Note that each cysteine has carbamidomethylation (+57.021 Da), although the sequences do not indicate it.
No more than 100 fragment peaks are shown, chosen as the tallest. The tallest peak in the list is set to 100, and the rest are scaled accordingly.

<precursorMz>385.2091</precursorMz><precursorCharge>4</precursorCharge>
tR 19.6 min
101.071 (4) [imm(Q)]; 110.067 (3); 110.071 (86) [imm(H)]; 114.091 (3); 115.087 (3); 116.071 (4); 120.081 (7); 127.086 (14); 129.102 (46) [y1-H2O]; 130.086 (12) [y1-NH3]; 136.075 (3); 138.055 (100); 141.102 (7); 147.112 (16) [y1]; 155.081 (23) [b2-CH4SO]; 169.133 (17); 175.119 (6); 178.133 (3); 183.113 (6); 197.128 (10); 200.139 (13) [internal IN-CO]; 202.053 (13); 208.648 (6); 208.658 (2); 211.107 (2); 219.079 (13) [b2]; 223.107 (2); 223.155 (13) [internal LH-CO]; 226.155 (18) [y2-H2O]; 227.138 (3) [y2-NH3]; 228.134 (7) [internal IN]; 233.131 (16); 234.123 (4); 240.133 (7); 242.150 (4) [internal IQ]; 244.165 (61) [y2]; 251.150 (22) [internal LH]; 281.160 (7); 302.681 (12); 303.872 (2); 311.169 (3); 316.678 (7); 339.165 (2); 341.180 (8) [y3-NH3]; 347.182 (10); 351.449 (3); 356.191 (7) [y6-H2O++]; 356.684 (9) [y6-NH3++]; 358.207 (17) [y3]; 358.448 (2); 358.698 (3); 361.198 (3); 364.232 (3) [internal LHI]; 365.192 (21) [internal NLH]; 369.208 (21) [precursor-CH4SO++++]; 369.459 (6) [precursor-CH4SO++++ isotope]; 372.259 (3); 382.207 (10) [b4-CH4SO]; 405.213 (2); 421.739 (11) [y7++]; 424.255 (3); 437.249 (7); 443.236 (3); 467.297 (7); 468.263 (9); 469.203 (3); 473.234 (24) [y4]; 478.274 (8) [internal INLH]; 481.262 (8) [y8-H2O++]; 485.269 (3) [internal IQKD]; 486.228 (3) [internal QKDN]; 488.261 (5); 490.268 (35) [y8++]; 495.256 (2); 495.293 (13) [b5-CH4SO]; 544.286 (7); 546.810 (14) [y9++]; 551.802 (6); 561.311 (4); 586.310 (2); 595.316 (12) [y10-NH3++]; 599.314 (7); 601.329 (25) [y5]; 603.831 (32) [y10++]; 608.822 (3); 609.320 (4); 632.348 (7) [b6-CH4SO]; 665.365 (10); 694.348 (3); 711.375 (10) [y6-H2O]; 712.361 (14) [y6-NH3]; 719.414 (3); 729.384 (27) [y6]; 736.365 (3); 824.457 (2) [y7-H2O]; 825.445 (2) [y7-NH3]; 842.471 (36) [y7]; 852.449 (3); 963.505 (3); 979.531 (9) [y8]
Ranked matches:
* AM(+15.99)INLHIQKDNPK (prob. 99%)
Chemical formula: C66H112N20O20S; Monoisotopic mass: 1536.8082 Da; Mass error: -0.6 ppm; Intensity explained: 65%; Organism: Homo sapiens

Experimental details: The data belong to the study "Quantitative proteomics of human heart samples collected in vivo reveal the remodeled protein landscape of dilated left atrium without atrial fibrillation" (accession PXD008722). Biological source: Homo sapiens. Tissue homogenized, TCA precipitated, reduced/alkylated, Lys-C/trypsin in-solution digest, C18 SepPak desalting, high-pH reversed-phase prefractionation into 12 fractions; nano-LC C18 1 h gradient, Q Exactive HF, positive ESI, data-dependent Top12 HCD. Sample details: material: right atrium biopsy; clinical group: mitral valve regurgitation; fraction: 12. The peptides come from proteins digested with trypsin. Spectra were acquired by HCD fragmentation.